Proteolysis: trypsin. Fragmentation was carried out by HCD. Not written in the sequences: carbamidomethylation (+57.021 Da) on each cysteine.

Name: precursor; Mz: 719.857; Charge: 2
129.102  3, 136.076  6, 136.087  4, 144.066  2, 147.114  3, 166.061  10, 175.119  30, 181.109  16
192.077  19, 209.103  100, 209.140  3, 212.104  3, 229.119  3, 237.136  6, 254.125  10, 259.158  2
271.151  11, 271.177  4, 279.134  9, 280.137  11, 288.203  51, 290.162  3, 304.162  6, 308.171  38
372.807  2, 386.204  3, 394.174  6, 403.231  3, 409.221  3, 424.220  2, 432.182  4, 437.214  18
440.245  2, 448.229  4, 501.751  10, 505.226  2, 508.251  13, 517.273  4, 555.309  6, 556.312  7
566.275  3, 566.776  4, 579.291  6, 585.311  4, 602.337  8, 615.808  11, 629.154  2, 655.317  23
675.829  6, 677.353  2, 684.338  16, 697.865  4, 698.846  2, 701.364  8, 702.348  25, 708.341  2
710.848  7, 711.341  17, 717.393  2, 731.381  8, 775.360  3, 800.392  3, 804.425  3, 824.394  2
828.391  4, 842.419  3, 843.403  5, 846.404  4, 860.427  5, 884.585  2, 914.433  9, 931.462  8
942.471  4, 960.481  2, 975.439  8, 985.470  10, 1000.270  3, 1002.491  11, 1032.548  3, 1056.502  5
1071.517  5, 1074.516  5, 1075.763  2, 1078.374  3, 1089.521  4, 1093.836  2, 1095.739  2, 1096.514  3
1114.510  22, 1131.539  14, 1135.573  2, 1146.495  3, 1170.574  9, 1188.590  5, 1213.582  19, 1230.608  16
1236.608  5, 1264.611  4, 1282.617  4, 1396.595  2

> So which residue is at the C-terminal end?
R, that is, arginine.

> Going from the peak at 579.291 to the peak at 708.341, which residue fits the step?
Between the peaks lies a gap of 129.050, matching glutamate (E), for which the residue mass is 129.043.

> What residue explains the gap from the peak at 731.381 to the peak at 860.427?
Spacing 129.046 -> glutamate (E), residue mass 129.043.

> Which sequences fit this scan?
AHVEAAEEAARER (secure, 99%)

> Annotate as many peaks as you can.
175.119 y1
181.109 a2
209.103 b2
209.140 HV-CO internal
229.119 VE internal
237.136 HV internal
290.162 b3-H2O
304.162 y2
308.171 b3
409.221 a4
437.214 b4
501.751 y9^2
508.251 b5
566.275 y10^2
579.291 b6
585.311 y5-NH3
602.337 y5
615.808 y11^2
675.829 y12-NH3^2
684.338 y12^2
708.341 b7
710.848 precursor-H2O^2
711.341 precursor-NH3^2
731.381 y6
842.419 y7-H2O
843.403 y7-NH3
860.427 y7
914.433 y8-NH3
931.462 y8
985.470 y9-NH3
1002.491 y9
1114.510 y10-NH3
1131.539 y10
1213.582 y11-NH3
1230.608 y11

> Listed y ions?
y1, y2, y5, y6, y7, y8, y9, y10, y11 and y12.

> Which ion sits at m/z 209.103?
m/z 209.103 corresponds to b2, i.e. the first 2 residues (AH), charge 1+.

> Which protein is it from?
E3 ubiquitin-protein ligase TRIM56 (TRIM56, Q9BRZ2), residues 279 to 291.

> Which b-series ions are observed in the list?
b2, b3, b4, b5, b6 and b7.